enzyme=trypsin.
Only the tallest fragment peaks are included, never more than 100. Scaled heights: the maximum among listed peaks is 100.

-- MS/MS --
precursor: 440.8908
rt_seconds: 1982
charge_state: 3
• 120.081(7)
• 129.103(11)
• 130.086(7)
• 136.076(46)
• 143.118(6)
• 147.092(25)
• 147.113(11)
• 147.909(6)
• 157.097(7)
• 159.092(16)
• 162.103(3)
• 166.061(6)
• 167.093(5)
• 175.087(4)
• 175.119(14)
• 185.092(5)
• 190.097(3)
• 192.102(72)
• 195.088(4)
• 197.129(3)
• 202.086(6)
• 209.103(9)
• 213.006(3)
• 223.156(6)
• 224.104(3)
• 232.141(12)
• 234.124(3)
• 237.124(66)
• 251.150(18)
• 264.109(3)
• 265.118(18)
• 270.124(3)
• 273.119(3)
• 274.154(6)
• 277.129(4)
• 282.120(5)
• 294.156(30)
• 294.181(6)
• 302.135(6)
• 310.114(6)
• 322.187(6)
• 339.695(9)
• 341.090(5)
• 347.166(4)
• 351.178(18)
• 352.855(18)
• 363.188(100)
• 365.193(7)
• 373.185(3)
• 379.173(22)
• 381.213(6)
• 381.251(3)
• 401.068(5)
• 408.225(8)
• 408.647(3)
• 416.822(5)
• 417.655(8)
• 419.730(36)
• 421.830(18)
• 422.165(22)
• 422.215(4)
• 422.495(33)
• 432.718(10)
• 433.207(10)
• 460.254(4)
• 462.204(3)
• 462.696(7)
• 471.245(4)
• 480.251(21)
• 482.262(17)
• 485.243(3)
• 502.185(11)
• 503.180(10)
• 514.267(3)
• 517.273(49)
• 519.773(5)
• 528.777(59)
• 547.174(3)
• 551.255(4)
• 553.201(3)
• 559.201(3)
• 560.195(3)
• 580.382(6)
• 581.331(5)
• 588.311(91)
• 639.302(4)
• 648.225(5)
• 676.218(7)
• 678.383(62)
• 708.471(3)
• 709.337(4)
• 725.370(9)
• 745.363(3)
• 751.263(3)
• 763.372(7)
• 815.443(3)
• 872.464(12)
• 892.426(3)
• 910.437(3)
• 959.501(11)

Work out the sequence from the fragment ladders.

Precursor: m/z 440.8908; charge: 3+; neutral mass: 1319.651 Da.

y ladder, starting at 19.018 for water plus a proton, read from the C-terminus:
y1 147.113: +128.095 = K
y2 294.181: +147.068 = F
y3 381.213: +87.032 = S
y4 482.262: +101.049 = T
y5 581.331: +99.069 = V
y6 678.383: +97.052 = P
y7 815.443: +137.060 = H
y8 872.464: +57.021 = G
y9 959.501: +87.037 = S
Last y ion to MH+: 361.16 = a gap (residues unknown)

These steps get as far as {361.16}SGHPVTSFK, leaving the gaps open.

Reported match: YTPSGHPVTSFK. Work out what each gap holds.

YTP weighs 361.164, for the gap of 361.16.
Its calculated mass is 1319.651 Da, and the precursor gives 1319.651.

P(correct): 99%
Fragment matches: 120.081 [F immonium] | 129.103 [y1-H2O] | 130.086 [y1-NH3] | 136.076 [Y immonium] | 147.113 [y1] | 237.124 [a2] | 264.109 [int. SGH-H2O] | 265.118 [b2] | 282.120 [int. SGH] | 294.181 [y2] | 339.695 [y6^2+] | 352.855 [y10^3+] | 379.173 [int. PSGH] | 381.213 [y3] | 408.225 [y7^2+] | 471.245 [y9-H2O^2+] | 480.251 [y9^2+] | 482.262 [y4] | 519.773 [y10-H2O^2+] | 528.777 [y10^2+] | 581.331 [y5] | 678.383 [y6] | 815.443 [y7] | 872.464 [y8] | 959.501 [y9]